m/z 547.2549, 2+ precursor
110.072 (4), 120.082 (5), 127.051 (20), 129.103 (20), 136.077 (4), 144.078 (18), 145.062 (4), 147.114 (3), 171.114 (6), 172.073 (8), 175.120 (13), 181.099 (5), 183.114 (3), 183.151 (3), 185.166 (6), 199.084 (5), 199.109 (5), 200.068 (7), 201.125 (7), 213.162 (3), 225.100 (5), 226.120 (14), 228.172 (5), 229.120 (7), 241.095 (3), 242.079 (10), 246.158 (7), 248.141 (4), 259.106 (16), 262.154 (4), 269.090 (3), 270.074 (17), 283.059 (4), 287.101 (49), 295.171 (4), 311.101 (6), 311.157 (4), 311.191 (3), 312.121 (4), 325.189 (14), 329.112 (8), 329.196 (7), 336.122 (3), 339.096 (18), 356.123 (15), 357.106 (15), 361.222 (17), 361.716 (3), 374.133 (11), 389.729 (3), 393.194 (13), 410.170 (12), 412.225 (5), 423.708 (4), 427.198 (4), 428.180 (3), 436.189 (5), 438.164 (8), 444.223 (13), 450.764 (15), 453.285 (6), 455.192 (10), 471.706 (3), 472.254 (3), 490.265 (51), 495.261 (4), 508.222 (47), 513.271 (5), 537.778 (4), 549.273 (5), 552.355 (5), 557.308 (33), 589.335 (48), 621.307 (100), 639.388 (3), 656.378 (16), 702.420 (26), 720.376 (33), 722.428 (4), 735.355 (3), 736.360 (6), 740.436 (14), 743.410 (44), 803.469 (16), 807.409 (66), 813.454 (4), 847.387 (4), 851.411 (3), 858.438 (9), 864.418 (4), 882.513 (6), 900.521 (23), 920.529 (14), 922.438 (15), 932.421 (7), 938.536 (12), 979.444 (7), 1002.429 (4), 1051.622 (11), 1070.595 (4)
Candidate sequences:
1. [+57.0215]-NDSVLDM[+15.9949]AR, 80%
Peak assignments: 144.078 [a1], 172.073 [b1], 175.120 [y1], 246.158 [y2], 259.106 [a2], 269.090 [b2-H2O], 270.074 [b2-NH3], 287.101 [b2], 311.157 [y5^2], 329.196 [y3-CH4SO], 356.123 [b3-H2O], 357.106 [b3-NH3], 374.133 [b3], 393.194 [y3], 444.223 [y4-CH4SO], 455.192 [b4-H2O], 508.222 [y4], 557.308 [y5-CH4SO], 621.307 [y5], 656.378 [y6-CH4SO], 720.376 [y6], 743.410 [y7-CH4SO], 807.409 [y7], 858.438 [y8-CH4SO], 922.438 [y8]

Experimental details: Organism of origin: Sus scrofa domesticus. Conditions of this sample: strain: IPEC-J2; material: cells; genotype: overexpression of Flag-BIRC6-236aa; treatment: TGEV infection; dose: 1 MOI; time: 12 h after infection. The proteins underwent trypsin digestion. Spectra were acquired by HCD fragmentation; the instrument was Orbitrap Fusion Lumos.